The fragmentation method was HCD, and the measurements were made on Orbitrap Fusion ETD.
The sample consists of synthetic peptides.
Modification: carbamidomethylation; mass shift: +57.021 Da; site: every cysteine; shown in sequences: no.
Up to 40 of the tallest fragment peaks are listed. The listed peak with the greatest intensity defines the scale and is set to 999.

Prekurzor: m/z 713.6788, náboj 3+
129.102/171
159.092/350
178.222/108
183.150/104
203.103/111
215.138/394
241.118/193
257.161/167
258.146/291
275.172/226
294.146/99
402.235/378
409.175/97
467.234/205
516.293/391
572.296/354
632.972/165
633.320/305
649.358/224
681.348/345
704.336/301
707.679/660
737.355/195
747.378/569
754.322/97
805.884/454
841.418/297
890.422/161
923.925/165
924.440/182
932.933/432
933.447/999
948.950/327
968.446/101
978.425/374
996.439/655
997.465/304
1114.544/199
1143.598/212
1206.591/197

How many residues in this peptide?
The peptide is 19 residues long.

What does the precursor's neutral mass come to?
Mass (neutral) 2138.015 Da, computed as (m/z − 1.00728) × 3.

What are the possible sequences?
ELSQAHSDGAPLWNSRDQK
Chance of being right: 99%

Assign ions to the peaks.
y2 275.172, y5 633.320, y6 747.378, y7 933.447, y7^2 467.234, y9 1143.598, y9^2 572.296, y13^2 737.355, y14^2 805.884, y15^2 841.418, y17^2 948.950, y17^3 632.972, b10 996.439, b12 1206.591, b17^2 932.933, y1-H2O 129.102, y2-H2O 257.161, y2-NH3 258.146, b10-H2O 978.425, b17-H2O^2 923.925, b17-NH3^2 924.440, a2 215.138, a10 968.446, p-H2O^3 707.679, W immonium 159.092